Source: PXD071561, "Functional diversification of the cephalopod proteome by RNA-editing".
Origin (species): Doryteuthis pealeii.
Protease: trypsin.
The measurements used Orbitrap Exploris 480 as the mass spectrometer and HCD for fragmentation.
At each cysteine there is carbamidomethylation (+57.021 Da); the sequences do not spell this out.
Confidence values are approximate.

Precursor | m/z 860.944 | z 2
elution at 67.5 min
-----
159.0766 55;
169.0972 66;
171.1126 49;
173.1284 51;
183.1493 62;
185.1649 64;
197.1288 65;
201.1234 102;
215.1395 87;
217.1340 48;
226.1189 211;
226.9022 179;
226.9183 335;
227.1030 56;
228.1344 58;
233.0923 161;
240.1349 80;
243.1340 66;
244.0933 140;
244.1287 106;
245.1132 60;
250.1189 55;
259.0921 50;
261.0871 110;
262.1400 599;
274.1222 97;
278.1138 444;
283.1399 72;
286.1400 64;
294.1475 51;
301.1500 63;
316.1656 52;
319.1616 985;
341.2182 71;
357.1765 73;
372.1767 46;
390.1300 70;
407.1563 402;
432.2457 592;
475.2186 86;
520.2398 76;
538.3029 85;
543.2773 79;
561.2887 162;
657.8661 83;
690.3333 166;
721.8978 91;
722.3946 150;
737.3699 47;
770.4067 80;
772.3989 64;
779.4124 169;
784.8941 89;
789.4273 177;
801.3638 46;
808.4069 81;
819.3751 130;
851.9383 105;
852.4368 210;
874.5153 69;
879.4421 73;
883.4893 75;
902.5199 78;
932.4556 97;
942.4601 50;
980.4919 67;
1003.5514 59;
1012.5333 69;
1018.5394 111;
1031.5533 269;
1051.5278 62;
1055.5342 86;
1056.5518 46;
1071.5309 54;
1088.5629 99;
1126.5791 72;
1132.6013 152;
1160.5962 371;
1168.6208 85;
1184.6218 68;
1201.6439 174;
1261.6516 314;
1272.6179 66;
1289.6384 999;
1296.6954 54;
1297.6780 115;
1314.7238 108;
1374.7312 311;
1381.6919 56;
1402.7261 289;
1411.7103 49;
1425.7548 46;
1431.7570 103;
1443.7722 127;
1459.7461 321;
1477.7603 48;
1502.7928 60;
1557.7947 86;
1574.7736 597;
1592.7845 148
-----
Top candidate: YNQ[+0.9840]ILRIEEELGDK
Confidence: secure
Chemical formula: C75H121N19O27 | Explained intensity: 72% | Bond coverage: 13 of 13 | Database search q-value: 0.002 | Source protein: Enolase (O02654) | Residues: 408-421 | Order not shown by the fragments: none
Marked peaks: y2 = 262.1400, y3 = 319.1616, y4 = 432.2457, y5 = 561.2887, y6 = 690.3333, y7 = 819.3751, y8 = 932.4556, y9 = 1088.5629, y10 = 1201.6439, y11 = 1314.7238, y11^2+ = 657.8661, y12 = 1443.7722, y12^2+ = 722.3946, y13^2+ = 779.4124, b2 = 278.1138, b3 = 407.1563, b4 = 520.2398, b6 = 789.4273, b8 = 1031.5533, b9 = 1160.5962, b10 = 1289.6384, b11 = 1402.7261, b12 = 1459.7461, b13 = 1574.7736, y2-18 = 244.1287, y2-17 = 245.1132, y3-18 = 301.1500, y5-18 = 543.2773, y7-18 = 801.3638, y9-17 = 1071.5309, y10-17 = 1184.6218, y12-18 = 1425.7548, y13-18^2+ = 770.4067, b2-17 = 261.0871, b3-17 = 390.1300, b6-17 = 772.3989, b10-17 = 1272.6179, a2 = 250.1189, a9 = 1132.6013, a10 = 1261.6516, a11 = 1374.7312, a12 = 1431.7570, precursor-18^2+ = 851.9383, precursor-17^2+ = 852.4368, int(LG) = 171.1126, int(Q[+0.9840]I-28) = 215.1395, int(Q[+0.9840]I) = 243.1340, int(NQ[+0.9840]) = 244.0933, int(EE) = 259.0921, int(LGD) = 286.1400, int(NQ[+0.9840]I) = 357.1765, int(IEE) = 372.1767